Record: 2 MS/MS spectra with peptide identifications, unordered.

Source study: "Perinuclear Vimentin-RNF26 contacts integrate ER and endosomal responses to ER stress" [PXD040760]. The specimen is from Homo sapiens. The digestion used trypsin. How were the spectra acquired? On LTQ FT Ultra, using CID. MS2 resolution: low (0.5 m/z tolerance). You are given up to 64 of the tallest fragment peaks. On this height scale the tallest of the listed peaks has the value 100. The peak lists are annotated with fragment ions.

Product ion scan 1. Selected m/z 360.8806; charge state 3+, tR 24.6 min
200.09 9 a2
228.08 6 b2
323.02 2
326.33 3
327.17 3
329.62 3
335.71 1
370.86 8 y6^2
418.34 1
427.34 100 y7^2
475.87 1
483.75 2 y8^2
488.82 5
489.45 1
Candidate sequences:
#1 NLLSPQRPR | very high, 98%
Calculated mass: 1079.6200 Da
Precursor error: -0.0 ppm
Precursor neutral mass: 1079.620 Da
Residues whose order the peaks leave open: S4-R9

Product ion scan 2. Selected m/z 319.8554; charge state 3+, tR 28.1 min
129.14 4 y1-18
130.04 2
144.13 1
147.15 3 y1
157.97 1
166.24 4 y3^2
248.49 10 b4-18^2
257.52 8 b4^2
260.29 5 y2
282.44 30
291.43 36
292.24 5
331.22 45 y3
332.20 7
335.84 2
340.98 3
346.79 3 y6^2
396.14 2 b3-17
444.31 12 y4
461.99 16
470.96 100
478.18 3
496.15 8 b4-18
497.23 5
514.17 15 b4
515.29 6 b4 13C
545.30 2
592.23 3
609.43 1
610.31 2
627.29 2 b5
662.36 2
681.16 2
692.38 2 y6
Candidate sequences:
#1 QHFTIALK | very high, 99%
Calculated mass: 956.5444 Da
Precursor error: +0.0 ppm
Precursor neutral mass: 956.544 Da
Residues whose order the peaks leave open: Q1-H2, F3-T4